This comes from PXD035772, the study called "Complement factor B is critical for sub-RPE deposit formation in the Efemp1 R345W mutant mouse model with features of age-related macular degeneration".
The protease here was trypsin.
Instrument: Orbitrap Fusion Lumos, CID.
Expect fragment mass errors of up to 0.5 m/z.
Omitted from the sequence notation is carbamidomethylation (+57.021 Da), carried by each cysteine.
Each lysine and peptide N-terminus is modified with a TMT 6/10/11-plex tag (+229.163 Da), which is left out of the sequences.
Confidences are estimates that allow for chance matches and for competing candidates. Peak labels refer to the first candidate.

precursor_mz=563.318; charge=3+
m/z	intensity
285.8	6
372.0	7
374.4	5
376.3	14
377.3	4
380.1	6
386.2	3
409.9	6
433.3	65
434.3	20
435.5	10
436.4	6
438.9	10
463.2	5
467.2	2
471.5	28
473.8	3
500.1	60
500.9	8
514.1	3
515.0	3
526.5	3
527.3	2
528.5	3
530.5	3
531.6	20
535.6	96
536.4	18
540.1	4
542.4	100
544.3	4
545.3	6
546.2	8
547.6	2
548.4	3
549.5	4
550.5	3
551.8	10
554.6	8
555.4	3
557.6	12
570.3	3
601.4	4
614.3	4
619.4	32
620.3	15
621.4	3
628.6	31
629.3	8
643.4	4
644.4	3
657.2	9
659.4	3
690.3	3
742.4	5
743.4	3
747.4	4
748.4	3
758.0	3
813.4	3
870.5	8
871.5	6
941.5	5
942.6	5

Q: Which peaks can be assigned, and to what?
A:
- 376.3: y1
- 433.3: y2
- 619.4: y4
- 690.3: y5
- 747.4: y6
- 374.4: y6++
- 409.9: y7++
- 473.8: y8++
- 643.4: b4
- 742.4: b5
- 870.5: b6
- 435.5: b6++
- 941.5: b7
- 471.5: b7++
- 500.1: b8++
- 535.6: b9++
- 628.6: b11++
- 657.2: b12++
- 557.6: parent-H2O+++
- 377.3: y1 iso1
- 434.3: y2 iso1
- 620.3: y4 iso1
- 743.4: b5 iso1

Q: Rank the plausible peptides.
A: VEANVQAGAGEGK [0.99]

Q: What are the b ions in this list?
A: b4, b5, b6, b7, b8, b9, b11 and b12.

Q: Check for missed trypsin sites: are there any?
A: The peptide contains none.

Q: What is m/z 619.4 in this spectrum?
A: m/z 619.4 is assigned as y4, that is, the last 4 residues (GEGK), charge 1+.